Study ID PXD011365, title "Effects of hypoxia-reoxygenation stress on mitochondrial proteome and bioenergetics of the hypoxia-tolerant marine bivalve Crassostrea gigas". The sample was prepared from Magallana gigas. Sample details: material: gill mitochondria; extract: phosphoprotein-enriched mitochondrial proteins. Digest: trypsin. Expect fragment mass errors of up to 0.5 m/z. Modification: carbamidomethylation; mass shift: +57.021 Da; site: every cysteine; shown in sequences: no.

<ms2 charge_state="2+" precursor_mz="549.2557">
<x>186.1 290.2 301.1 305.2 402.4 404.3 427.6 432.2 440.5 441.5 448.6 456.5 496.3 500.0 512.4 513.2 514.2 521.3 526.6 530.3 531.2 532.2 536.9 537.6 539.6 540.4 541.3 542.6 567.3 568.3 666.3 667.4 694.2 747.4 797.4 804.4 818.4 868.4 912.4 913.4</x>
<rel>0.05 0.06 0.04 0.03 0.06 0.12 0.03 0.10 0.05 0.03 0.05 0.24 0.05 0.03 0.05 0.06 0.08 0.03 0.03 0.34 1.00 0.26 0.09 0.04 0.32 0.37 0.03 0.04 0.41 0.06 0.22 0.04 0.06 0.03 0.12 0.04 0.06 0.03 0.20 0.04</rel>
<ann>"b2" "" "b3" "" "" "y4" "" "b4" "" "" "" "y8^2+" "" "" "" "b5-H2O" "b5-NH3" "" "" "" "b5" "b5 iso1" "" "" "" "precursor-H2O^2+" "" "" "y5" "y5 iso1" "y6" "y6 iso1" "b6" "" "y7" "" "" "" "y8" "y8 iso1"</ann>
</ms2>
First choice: NADMVYSAAR
Match probability: 99%
Molecular formula: C45H72N14O16S
Precursor error: -0.3 ppm
Share of listed intensity explained: 69%
Backbone bonds with an ion: 5 of 9
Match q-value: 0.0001
Precursor neutral mass: 1096.497 Da
Stretches of unproven order: N1-A2, S7-R10